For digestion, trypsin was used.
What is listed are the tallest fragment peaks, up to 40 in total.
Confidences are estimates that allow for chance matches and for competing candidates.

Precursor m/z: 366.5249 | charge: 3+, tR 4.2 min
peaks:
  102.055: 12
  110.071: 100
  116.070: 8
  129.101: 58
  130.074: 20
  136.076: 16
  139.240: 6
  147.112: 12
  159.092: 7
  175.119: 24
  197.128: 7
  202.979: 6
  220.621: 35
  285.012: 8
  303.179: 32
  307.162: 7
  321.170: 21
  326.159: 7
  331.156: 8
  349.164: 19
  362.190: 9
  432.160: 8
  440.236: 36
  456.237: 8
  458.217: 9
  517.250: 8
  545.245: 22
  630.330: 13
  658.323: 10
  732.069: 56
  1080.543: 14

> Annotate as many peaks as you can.
175.12 (y1 +R), 303.18 (y2 +Q), 440.24 (y3 +H), 220.62 (y3++), 456.24 (y7++), 458.22 (b3 +WRD), 545.25 (b4 +S), 658.32 (b5 +L), 326.16 (b2-NH3), 517.25 (a4), 630.33 (a5), 110.07 (H immonium), 159.09 (W immonium)

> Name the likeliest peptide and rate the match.
WRDSLHQR
Confidence in the match: 99%
Other candidates: -

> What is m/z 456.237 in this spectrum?
m/z 456.237 represents y7++, namely the last 7 residues (RDSLHQR), charge 2+.